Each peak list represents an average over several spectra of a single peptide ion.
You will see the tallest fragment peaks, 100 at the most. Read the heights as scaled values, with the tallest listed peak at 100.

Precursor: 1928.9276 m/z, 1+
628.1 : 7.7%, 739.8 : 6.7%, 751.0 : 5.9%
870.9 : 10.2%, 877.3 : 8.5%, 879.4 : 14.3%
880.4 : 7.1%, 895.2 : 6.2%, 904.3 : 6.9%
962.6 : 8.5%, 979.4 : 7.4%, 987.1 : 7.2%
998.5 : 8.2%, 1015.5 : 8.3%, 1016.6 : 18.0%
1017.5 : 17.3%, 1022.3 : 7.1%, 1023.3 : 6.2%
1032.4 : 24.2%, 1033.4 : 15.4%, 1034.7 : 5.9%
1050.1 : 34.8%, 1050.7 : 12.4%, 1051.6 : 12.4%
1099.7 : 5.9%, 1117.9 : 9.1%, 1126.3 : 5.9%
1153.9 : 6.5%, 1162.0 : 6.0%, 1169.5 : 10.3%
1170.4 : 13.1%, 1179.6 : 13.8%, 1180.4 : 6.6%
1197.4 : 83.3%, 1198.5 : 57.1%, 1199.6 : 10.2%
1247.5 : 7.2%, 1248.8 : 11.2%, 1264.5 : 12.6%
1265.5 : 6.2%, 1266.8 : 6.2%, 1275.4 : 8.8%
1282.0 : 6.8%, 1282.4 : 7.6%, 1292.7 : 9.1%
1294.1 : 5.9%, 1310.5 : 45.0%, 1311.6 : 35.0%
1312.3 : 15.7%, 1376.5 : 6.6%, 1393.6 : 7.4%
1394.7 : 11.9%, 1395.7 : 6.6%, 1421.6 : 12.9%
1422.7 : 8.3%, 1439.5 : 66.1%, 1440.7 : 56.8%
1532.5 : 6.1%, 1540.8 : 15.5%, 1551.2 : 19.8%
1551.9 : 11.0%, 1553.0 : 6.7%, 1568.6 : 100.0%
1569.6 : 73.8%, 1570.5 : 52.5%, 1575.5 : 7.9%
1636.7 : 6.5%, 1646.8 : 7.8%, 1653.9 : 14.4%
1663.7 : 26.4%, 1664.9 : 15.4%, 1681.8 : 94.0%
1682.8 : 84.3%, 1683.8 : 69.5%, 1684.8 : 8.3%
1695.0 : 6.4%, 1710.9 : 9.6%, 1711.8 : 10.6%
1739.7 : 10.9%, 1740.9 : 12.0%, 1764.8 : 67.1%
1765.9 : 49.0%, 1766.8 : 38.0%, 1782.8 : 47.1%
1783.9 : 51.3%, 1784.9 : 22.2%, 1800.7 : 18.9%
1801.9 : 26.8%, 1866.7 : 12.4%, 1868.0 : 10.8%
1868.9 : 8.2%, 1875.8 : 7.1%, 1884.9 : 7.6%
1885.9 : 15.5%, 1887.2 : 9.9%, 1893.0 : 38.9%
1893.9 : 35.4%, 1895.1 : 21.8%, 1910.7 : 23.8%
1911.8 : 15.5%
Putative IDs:
  AFTSEEFTHFLEELTK | almost certain
Modifications: none; Elemental formula: C89H129N19O29; Explained intensity: 57%; Protein match: Enolase (eno, P0A6P9); Residues: 267-282; Organism: Escherichia coli; Order not shown by the fragments: A1-F2, T3-E5, F7-T8
Matched peaks: {"879.4": "y7+", "880.4": "y7+ iso1", "895.2": "b8-H2O+", "998.5": "y8-H2O+", "1016.6": "y8+", "1032.4": "b9-H2O+", "1033.4": "b9-H2O+ iso1", "1169.5": "a10+", "1179.6": "b10-H2O+", "1180.4": "b10-H2O+ iso1", "1197.4": "b10+", "1198.5": "b10+ iso1", "1264.5": "y10+", "1265.5": "y10+ iso1", "1292.7": "b11-H2O+", "1310.5": "b11+", "1311.6": "b11+ iso1", "1393.6": "y11+", "1421.6": "b12-H2O+", "1422.7": "b12-H2O+ iso1", "1439.5": "b12+", "1440.7": "b12+ iso1", "1568.6": "b13+", "1569.6": "b13+ iso1", "1663.7": "b14-H2O+", "1681.8": "b14+", "1682.8": "b14+ iso1", "1710.9": "y14+", "1711.8": "y14+ iso1", "1764.8": "b15-H2O+", "1765.9": "b15-H2O+ iso1", "1782.8": "b15+", "1783.9": "b15+ iso1", "1910.7": "p-H2O+"}

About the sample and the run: Source organism: Escherichia coli. Fragmentation = CID. Low-resolution MS/MS; allow 0.5 m/z on fragment masses.